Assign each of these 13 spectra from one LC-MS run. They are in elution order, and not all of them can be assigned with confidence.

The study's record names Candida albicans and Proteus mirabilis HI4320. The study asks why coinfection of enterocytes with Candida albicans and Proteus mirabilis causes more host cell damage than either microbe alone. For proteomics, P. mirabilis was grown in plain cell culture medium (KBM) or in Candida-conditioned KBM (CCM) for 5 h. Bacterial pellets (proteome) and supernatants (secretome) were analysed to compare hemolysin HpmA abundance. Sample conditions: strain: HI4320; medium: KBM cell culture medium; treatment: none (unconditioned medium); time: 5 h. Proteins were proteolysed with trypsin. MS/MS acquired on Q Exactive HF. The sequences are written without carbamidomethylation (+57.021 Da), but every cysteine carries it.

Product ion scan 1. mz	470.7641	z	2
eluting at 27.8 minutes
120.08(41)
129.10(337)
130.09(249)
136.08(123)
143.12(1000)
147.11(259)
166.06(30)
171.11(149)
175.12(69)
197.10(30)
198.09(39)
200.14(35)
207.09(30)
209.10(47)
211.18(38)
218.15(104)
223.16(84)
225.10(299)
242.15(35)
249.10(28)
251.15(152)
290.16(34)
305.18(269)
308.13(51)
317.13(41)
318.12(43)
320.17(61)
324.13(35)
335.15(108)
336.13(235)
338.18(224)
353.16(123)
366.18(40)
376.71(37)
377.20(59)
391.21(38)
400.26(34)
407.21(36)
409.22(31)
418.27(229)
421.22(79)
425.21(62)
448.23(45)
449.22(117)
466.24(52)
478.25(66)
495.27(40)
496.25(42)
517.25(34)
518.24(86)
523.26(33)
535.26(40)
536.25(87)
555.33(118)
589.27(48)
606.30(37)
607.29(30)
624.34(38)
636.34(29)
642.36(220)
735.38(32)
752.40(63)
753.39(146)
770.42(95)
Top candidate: GLQSHLSAK, almost certain
Precursor error: -0.1 ppm | From protein: Integration host factor subunit beta (ihfB, B4ET28) | Taxon: Proteus mirabilis | Order not fixed by the main ion series: G1-L2
Fragment annotation: 143.12 (a2); 129.10 (y1-H2O); 225.10 (internal SH); 305.18 (y3); 147.11 (y1); 130.09 (y1-NH3); 418.27 (y4); 338.18 (internal SHL); 642.36 (y6); 251.15 (internal HL); 171.11 (b2); 753.39 (y7-NH3); 353.16 (internal QSH); 555.33 (y5); 335.15 (internal QSH-H2O); 218.15 (y2); 770.42 (y7); 223.16 (internal HL-CO); 752.40 (y7-H2O); 425.21 (internal SHLS); 320.17 (internal SHL-H2O); 377.20 (y7-NH3^2); 466.24 (internal LQSH); 376.71 (y7-H2O^2); 242.15 (internal LQ); 200.14 (y2-H2O); 400.26 (y4-H2O); 523.26 (b5); 409.22 (internal HLSA); 197.10 (internal SH-CO); 207.09 (internal SH-H2O); 636.34 (b6)

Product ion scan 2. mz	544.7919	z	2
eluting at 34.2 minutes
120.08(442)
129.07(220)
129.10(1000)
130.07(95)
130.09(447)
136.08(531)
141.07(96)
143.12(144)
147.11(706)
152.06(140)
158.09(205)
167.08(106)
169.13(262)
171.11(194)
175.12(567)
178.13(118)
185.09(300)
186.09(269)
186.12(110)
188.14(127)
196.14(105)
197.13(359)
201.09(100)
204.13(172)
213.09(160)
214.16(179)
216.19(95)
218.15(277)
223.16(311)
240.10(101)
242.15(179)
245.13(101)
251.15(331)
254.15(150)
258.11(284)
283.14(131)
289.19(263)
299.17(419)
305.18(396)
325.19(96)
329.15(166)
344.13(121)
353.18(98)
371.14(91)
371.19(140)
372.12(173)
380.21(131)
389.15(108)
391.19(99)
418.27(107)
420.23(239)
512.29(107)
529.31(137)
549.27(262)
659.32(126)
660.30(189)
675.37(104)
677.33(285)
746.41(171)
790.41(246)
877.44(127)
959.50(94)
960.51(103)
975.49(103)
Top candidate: LGQIQEMAAK, almost certain
Precursor error: -0.3 ppm | From protein: Formate acetyltransferase (pflB, B4EV98) | Taxon: Proteus mirabilis | Order not fixed by the main ion series: none
Fragment annotation: 129.10 (y1-H2O); 147.11 (y1); 130.09 (y1-NH3); 299.17 (b3); 677.33 (y6); 218.15 (y2); 289.19 (y3); 549.27 (y5); 790.41 (y7); 420.23 (y4); 171.11 (b2); 660.30 (y6-NH3); 143.12 (a2); 371.19 (internal IQE); 659.32 (y6-H2O); 389.15 (internal QEM); 975.49 (y9); 353.18 (internal IQE-H2O)

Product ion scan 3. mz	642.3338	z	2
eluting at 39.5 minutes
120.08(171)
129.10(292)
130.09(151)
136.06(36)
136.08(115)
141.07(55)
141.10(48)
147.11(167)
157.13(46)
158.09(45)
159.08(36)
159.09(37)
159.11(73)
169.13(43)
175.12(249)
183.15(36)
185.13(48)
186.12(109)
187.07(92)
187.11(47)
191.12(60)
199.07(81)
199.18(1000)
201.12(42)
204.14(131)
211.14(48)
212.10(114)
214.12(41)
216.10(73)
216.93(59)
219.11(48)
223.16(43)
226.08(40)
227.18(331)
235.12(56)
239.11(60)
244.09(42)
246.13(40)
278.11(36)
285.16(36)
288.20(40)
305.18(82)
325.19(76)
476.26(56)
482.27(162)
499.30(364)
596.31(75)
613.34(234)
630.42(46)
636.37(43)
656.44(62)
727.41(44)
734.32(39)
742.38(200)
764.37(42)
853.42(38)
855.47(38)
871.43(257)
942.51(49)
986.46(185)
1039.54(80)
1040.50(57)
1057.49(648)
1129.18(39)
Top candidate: LIADEENPNLR, almost certain
Precursor error: +1.0 ppm | From protein: Iron-sulfur cluster insertion protein ErpA (erpA, B4EUE2) | Taxon: Proteus mirabilis | Order not fixed by the main ion series: P8-N9
Fragment annotation: 199.18 (a2); 1057.49 (y9); 499.30 (y4); 227.18 (b2); 871.43 (y7); 175.12 (y1); 613.34 (y5); 742.38 (y6); 986.46 (y8); 482.27 (y4-NH3); 212.10 (internal NP); 187.07 (internal AD); 325.19 (internal PNL); 596.31 (y5-NH3); 216.10 (internal EN-CO); 185.13 (internal IA); 157.13 (internal IA-CO); 158.09 (y1-NH3); 244.09 (internal EN); 226.08 (internal EN-H2O); 288.20 (y2); 853.42 (y7-H2O); 159.08 (internal AD-CO)

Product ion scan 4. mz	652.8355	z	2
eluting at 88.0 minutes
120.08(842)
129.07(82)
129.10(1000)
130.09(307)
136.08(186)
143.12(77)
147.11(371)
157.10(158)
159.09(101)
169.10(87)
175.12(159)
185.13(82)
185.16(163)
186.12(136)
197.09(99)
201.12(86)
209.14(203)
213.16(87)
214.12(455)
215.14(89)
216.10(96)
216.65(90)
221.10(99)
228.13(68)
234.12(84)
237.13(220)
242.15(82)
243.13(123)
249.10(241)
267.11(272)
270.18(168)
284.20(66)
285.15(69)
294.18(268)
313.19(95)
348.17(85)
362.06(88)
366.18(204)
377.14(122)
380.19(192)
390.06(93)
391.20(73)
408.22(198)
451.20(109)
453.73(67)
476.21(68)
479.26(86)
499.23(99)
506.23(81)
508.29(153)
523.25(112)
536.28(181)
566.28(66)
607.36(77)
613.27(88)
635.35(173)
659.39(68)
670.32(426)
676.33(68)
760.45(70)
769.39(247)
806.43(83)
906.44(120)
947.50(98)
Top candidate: GVIEHVFDNFK, almost certain
Precursor error: +0.3 ppm | From protein: thioredoxin-dependent peroxiredoxin (bcp, B4EY80) | Taxon: Proteus mirabilis | Order not fixed by the main ion series: G1-V2
Fragment annotation: 129.10 (a2); 120.08 (imm(F)); 670.32 (y5); 147.11 (y1); 130.09 (y1-NH3); 267.11 (internal EH); 294.18 (y2); 769.39 (y6); 249.10 (internal EH-H2O); 237.13 (internal HV); 366.18 (internal EHV); 209.14 (internal HV-CO); 408.22 (y3); 380.19 (internal IEH); 536.28 (b5); 635.35 (b6); 270.18 (b3); 185.16 (internal VI-CO); 157.10 (b2); 508.29 (a5); 243.13 (internal IE); 377.14 (internal FDN); 906.44 (y7); 523.25 (y4); 499.23 (internal HVFD); 215.14 (internal IE-CO); 213.16 (internal VI); 479.26 (internal VIEH); 348.17 (internal EHV-H2O); 506.23 (y4-NH3); 607.36 (a6); 391.20 (y3-NH3); 476.21 (internal VFDN); 453.73 (y7^2); 566.28 (y9-NH3^2)

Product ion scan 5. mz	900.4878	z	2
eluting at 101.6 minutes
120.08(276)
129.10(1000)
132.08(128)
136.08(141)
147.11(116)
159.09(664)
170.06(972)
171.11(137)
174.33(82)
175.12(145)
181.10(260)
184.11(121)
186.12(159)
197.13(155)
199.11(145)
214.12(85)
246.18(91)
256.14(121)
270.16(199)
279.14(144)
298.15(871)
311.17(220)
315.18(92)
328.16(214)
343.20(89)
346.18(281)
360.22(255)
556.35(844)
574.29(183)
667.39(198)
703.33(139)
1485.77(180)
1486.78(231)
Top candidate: WKPTFIDEVQPVNVK, highly likely
Precursor error: -0.4 ppm | From protein: Protein HflK (hflK, B4F268) | Taxon: Proteus mirabilis | Order not fixed by the main ion series: W1-K2, P3-Q10, P11-V12
Fragment annotation: 129.10 (y1-H2O); 298.15 (b2-NH3); 556.35 (y5); 159.09 (imm(W)); 346.18 (internal PTF); 120.08 (imm(F)); 181.10 (internal PT-H2O); 360.22 (y3); 1486.78 (y13 M+1); 311.17 (internal PVN); 328.16 (internal PTF-H2O); 667.39 (y6-NH3); 574.29 (internal PTFID); 1485.77 (y13); 197.13 (internal PV); 199.11 (internal PT); 703.33 (internal PTFIDE); 171.11 (internal PT-CO); 147.11 (y1); 315.18 (b2); 246.18 (y2); 343.20 (y3-NH3)

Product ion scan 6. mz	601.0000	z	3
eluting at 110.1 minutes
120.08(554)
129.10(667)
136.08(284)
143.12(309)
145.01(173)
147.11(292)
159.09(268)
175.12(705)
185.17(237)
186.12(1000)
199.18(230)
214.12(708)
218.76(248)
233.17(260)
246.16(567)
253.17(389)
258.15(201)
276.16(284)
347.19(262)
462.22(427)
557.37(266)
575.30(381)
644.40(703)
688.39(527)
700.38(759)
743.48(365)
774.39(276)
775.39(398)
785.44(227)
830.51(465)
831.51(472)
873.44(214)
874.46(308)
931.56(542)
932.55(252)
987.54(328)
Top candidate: IRPFEGLGSGVIIDAEK, highly likely
Precursor error: +0.0 ppm | From protein: Protease (degQ, B4EXL6) | Taxon: Proteus mirabilis | Order not fixed by the main ion series: I1-G6, L7-V11
Fragment annotation: 700.38 (b6); 175.12 (b3-H2O^2); 129.10 (y1-H2O); 120.08 (imm(F)); 688.39 (y6); 462.22 (y4); 253.17 (b2-NH3); 575.30 (y5); 147.11 (y1); 276.16 (y2); 347.19 (y3); 258.15 (y2-H2O)

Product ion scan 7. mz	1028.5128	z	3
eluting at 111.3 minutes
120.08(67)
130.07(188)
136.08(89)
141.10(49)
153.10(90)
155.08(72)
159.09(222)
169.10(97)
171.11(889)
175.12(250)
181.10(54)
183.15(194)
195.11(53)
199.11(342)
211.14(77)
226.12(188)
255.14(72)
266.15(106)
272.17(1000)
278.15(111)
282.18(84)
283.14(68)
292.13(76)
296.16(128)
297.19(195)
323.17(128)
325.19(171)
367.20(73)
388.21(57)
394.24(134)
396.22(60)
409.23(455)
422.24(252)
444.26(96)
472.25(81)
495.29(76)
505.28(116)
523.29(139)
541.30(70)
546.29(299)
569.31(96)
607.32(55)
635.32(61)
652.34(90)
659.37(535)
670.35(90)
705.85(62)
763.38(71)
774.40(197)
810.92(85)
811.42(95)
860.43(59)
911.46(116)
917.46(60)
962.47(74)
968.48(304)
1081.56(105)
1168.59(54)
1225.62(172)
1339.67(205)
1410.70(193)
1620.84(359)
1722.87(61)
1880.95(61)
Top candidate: FNKNQFGLDKDEAIFINLDCDLLGQR, less likely
Fragment annotation: 175.12 (y1); 811.42 (b14^2 M+1); 810.92 (b14^2); 120.08 (imm(F)); 1880.95 (b16)

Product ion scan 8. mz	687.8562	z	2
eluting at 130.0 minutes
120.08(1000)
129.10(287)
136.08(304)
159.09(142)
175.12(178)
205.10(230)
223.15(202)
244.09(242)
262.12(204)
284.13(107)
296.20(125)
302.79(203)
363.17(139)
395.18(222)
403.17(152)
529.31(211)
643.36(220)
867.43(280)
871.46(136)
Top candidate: FGGELLDGGPWVK, highly likely
Precursor error: -0.1 ppm | From protein: Isocitrate dehydrogenase [NADP] (icd, B4EVG5) | Taxon: Proteus mirabilis | Order not fixed by the main ion series: F1-G2, E4-L5, L6-D7, P10-K13
Fragment annotation: 120.08 (imm(F)); 129.10 (y1-H2O); 244.09 (internal GGE); 205.10 (b2); 643.36 (y6); 529.31 (y4); 262.12 (b3); 159.09 (imm(W)); 871.46 (y8)

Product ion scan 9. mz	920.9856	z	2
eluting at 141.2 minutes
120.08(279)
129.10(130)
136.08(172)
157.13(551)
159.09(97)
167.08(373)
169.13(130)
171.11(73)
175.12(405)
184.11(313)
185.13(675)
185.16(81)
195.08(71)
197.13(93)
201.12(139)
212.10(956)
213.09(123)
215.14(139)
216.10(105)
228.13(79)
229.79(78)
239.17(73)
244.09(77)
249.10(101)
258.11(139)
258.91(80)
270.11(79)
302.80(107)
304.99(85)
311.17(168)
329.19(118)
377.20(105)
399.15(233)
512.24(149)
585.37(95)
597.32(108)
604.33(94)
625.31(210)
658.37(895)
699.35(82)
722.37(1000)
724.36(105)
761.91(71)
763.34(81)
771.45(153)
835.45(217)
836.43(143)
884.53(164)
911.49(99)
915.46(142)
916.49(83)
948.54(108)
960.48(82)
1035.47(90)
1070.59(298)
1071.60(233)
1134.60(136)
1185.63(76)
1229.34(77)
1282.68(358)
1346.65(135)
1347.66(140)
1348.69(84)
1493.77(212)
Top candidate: AIVPNPN[Deamidated]GELLPGM[Oxidation]FVR, more likely than not; or AIVPN[Deamidated]PNGELLPGM[Oxidation]FVR, less likely
Fragment annotation for the first candidate: 722.37 (y6); 658.37 (y6-CH4SO); 185.13 (b2); 157.13 (a2); 175.12 (y1); 1282.68 (y12-CH4SO); 120.08 (imm(F)); 399.15 (internal PN[Deamidated]GE); 835.45 (y7); 1493.77 (y14-CH4SO); 625.31 (y5); 311.17 (internal VPN); 771.45 (y7-CH4SO); 512.24 (internal PN[Deamidated]GEL); 1134.60 (y10); 948.54 (y8); 270.11 (internal PN[Deamidated]G); 1185.63 (y11-CH4SO)

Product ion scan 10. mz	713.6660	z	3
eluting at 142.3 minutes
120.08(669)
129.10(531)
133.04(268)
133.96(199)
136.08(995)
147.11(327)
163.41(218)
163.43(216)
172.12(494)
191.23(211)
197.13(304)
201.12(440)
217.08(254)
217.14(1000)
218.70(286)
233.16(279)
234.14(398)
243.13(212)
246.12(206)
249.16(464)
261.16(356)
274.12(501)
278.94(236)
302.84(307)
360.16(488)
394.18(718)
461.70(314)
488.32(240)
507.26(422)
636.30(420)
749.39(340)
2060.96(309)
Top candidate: MIDLSEESLEENIEICSK, highly likely
Precursor error: +0.1 ppm | From protein: Fructose-bisphosphate aldolase (fbaA, B4EUH9) | Taxon: Proteus mirabilis | Order not fixed by the main ion series: M1-D3, L4-N12
Fragment annotation: 217.14 (a2); 394.18 (y3); 129.10 (y1-H2O); 360.16 (b3); 507.26 (y4); 636.30 (y5); 234.14 (y2); 749.39 (y6); 147.11 (y1); 133.04 (imm(C(cam)))

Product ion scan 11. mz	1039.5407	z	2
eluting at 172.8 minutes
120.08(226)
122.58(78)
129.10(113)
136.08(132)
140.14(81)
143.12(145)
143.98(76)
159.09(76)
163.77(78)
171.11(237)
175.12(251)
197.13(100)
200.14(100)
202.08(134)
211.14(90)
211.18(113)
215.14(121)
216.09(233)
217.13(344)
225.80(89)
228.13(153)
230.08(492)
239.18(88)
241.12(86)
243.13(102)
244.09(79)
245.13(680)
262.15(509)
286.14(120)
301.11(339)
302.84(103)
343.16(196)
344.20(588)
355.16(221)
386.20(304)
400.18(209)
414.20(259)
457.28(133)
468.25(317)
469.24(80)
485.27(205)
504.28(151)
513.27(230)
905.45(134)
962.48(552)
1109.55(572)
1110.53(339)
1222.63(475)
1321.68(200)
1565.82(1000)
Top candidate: VAN[Deamidated]NLPFVLFGGMNVLESR, highly likely; or VANN[Deamidated]LPFVLFGGMNVLESR, less likely
Precursor error: +0.1 ppm | From protein: 2-dehydro-3-deoxyphosphooctonate aldolase (kdsA, B4EVS0) | Taxon: Proteus mirabilis | Order not fixed by the main ion series: V1-A2, P6-V8, G12-V15, L16-E17
Fragment annotation for the first candidate: 1565.82 (y14); 245.13 (y2-NH3); 344.20 (internal PFV); 1109.55 (y10); 962.48 (y9); 262.15 (y2); 230.08 (internal N[Deamidated]N); 1222.63 (y11); 301.11 (internal AN[Deamidated]N); 414.20 (internal AN[Deamidated]NL); 175.12 (y1); 171.11 (b2); 513.27 (b5); 120.08 (imm(F)); 400.18 (b4); 485.27 (a5); 343.16 (internal N[Deamidated]NL); 228.13 (internal NL); 504.28 (y4); 143.12 (a2); 905.45 (y8); 202.08 (internal N[Deamidated]N-CO); 457.28 (internal LPFV); 215.14 (internal LE-CO); 286.14 (b3); 243.13 (internal LE); 200.14 (internal NL-CO); 211.14 (internal LP)

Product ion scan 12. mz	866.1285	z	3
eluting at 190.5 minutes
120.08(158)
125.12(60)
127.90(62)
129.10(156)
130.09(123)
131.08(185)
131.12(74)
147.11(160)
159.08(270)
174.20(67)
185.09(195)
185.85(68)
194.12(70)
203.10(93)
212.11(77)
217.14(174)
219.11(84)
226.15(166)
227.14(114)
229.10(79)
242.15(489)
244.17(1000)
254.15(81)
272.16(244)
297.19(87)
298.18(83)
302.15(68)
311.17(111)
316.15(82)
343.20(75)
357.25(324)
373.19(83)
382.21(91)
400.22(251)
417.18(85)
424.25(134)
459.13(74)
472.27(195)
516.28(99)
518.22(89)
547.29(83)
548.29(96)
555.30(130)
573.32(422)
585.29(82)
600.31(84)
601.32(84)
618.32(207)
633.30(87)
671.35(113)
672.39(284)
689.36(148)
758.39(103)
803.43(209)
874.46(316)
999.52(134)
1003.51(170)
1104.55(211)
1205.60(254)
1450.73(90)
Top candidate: SALQFAASIAGLM[Oxidation]ITTEAMVTDLPK at M+1, highly likely
From protein: Chaperonin GroEL (groEL, B4EXE2) | Taxon: Proteus mirabilis | Order not fixed by the main ion series: S1-A2, S8-I14
Fragment annotation: 244.17 (y2); 242.15 (internal LQ); 573.32 (y5); 357.25 (y3); 874.46 (y8); 672.39 (y6); 159.08 (b2); 1205.60 (y11); 400.22 (b4); 272.16 (b3); 1104.55 (y10); 803.43 (y7); 618.32 (b6); 472.27 (y4); 185.09 (internal TT-H2O); 131.08 (a2); 1003.51 (y9); 226.15 (y2-H2O); 147.11 (y1); 120.08 (imm(F)); 129.10 (y1-H2O); 689.36 (b7); 999.52 (b11-H2O); 130.09 (y1-NH3); 227.14 (y2-NH3); 671.35 (b7-H2O); 758.39 (b8-H2O); 203.10 (internal TT); 382.21 (b4-H2O); 219.11 (internal FA); 601.32 (b6-H2O M+1); 600.31 (b6-H2O); 547.29 (b5); 316.15 (internal VTD); 254.15 (b3-H2O)

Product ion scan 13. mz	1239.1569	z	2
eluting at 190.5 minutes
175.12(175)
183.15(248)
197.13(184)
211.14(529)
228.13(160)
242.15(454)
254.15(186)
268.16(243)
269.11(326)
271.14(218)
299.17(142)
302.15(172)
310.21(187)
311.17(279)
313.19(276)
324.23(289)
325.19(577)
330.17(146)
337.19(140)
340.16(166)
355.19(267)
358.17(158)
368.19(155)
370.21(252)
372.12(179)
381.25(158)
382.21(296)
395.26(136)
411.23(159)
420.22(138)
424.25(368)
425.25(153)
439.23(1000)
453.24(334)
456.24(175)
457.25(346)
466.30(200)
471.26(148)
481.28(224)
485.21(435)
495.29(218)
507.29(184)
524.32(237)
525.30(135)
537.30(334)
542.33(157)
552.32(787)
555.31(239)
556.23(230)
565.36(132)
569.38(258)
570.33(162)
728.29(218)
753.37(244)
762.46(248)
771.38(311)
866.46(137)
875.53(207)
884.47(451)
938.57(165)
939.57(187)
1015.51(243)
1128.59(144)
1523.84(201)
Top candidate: AAVAGSIPLIPGISTVSELMLGMSY, more likely than not
Fragment annotation: 439.23 (b6-H2O); 552.32 (b7-H2O); 242.15 (b3); 457.25 (b6); 269.11 (y2); 324.23 (internal IPL); 313.19 (b4); 370.21 (b5); 762.46 (b9-H2O); 268.16 (internal IPG); 555.31 (internal PGISTV); 875.53 (b10-H2O); 456.24 (internal PGIST); 302.15 (internal MLG); 570.33 (b7); 228.13 (internal VAG); 381.25 (internal LIPG); 542.33 (a7); 330.17 (internal SEL); 299.17 (internal AVAG)